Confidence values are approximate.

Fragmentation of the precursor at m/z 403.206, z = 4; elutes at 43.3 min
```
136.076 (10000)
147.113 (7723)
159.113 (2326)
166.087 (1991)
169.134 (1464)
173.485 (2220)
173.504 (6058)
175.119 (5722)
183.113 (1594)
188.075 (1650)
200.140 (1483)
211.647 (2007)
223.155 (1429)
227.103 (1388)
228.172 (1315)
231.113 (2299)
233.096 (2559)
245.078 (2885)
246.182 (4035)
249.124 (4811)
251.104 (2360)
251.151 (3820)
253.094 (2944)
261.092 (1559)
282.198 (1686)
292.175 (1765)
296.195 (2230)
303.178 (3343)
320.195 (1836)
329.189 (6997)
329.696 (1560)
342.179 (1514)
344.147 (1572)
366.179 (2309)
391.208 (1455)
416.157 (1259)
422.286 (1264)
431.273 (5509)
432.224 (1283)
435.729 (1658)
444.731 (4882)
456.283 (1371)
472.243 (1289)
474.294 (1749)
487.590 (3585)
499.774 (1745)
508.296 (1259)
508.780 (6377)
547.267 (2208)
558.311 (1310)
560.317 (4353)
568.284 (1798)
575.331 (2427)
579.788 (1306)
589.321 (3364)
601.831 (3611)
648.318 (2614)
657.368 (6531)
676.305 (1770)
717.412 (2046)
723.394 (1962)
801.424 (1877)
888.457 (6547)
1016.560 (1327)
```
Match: MEFSVKSGSPEKQR
Conf.: 0.99
Intensity explained: 37%
Bond coverage: 11 of 13
Ion assignments:
m/z 175.119: y1
m/z 233.096: a2
m/z 261.092: b2
m/z 303.178: y2
m/z 329.189: y5 2+
m/z 431.273: y3
m/z 435.729: y8-H2O 2+
m/z 444.731: y8 2+
m/z 499.774: y9-H2O 2+
m/z 508.780: y9 2+
m/z 558.311: y10 2+
m/z 560.317: y4
m/z 601.831: y11 2+
m/z 657.368: y5
m/z 801.424: y7
m/z 888.457: y8
m/z 1016.560: y9

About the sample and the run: Cleavage enzyme: trypsin. Fragmentation = HCD.